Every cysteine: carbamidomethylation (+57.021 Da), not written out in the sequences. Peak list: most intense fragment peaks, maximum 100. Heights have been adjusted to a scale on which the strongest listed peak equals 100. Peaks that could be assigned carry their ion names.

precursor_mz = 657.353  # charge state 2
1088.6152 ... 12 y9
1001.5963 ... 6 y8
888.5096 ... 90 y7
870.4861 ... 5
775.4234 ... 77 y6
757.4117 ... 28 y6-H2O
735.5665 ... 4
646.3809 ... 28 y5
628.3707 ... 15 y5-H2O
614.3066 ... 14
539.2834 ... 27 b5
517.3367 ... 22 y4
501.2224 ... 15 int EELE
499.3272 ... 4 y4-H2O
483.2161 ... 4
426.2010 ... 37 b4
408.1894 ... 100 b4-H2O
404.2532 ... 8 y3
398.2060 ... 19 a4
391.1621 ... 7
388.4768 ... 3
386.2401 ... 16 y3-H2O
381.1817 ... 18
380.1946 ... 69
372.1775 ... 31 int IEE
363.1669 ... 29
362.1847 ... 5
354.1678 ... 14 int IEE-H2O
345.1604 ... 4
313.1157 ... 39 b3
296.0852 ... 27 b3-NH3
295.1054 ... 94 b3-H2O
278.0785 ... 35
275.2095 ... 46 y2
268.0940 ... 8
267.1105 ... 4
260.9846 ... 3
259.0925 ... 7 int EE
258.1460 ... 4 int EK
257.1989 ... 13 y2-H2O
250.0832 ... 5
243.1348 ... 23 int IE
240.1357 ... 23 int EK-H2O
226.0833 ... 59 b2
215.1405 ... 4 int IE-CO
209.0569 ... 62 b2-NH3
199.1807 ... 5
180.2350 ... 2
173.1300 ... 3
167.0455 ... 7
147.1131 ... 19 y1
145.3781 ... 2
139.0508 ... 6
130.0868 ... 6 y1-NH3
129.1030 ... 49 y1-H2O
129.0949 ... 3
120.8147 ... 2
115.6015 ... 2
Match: [-17.0265]-QNSIIEELEKK (99%)
Modified residues: cyclisation to pyroglutamate on the N-terminus; Formula: C57H96N14O21; Monoisotopic mass: 1312.6874 Da; Share of listed intensity explained: 80%; Backbone bonds with an ion: 9 of 10; Protein: Angiopoietin-2 (ANGPT2, O15123); Location: 223-233; Protein's organism: Homo sapiens; Residues the ladder does not order: Q1-N2

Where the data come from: Origin (species): Homo sapiens. Proteins were proteolysed with trypsin. Peptides were fragmented with HCD.